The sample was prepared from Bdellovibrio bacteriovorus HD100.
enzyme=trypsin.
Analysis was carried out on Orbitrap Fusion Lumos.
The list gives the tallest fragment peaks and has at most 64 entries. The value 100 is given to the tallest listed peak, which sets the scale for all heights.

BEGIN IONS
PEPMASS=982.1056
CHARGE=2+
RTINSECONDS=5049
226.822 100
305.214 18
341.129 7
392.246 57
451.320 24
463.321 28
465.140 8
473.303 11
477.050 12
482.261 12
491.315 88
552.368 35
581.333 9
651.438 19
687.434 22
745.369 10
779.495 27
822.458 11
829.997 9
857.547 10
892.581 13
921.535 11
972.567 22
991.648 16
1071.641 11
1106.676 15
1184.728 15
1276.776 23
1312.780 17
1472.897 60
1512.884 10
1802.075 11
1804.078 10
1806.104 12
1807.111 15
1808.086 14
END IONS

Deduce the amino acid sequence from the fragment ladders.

With m/z 982.1056 and charge 2+, the precursor has a neutral mass of 1962.197 Da.

Reading the y ions from the C-terminus, with water plus a proton (19.018) as the start:
y1 451.320: +432.302 = K(+304.21)
y2 552.368: +101.048 = T
y3 651.438: +99.070 = V
y4 779.495: +128.057 = Q
y5 892.581: +113.086 = L/I
y6 991.648: +99.067 = V
y7 1106.676: +115.028 = D
y9 1276.776: +170.100 = a gap consistent with A + V, or G + L/I
y11 1472.897: +196.121 = a gap consistent with P + V
Interval from the last y ion to the full peptide (MH+): 490.31 = a gap consistent with S + V, after taking off the terminal +304.21

With a proton (1.007) as the starting point, the b ladder from the N-terminus reads:
b1 392.246: +391.239 = S with the terminal +304.21
b2 491.315: +99.069 = V
b4 687.434: +196.119 = a gap consistent with P + V
b6 857.547: +170.113 = a gap consistent with A + V, or G + L/I
b7 972.567: +115.020 = D
b8 1071.641: +99.074 = V
b9 1184.728: +113.087 = L/I
b10 1312.780: +128.052 = Q
b12 1512.884: +200.104 = a gap consistent with L/I + S, or T + V
From the end of the b ladder to the whole peptide (MH+, less water): 432.31 = K(+304.21)

Together the steps give [+304.2071]-SV(196.119 Da)(170.113 Da)DVLQVTK[+304.2071], with each open stretch written as its mass. Mass does not tell L from I, so L stands for either.

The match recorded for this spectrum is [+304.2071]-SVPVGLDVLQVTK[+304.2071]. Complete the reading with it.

196.119 Da is PV, whose residues add up to 196.121.
170.113 Da is GL, whose residues add up to 170.106.
Whole peptide: calculated 1962.201 Da, measured 1962.197.

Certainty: 99%
Labelled peaks:
m/z 305.214: tag ion
m/z 392.246: b1
m/z 451.320: y1
m/z 463.321: a2
m/z 473.303: b2-H2O
m/z 482.261: internal PVGLD
m/z 491.315: b2
m/z 552.368: y2
m/z 581.333: internal PVGLDV
m/z 651.438: y3
m/z 687.434: b4
m/z 779.495: y4
m/z 857.547: b6
m/z 892.581: y5
m/z 972.567: b7
m/z 991.648: y6
m/z 1071.641: b8
m/z 1106.676: y7
m/z 1184.728: b9
m/z 1276.776: y9
m/z 1312.780: b10
m/z 1472.897: y11
m/z 1512.884: b12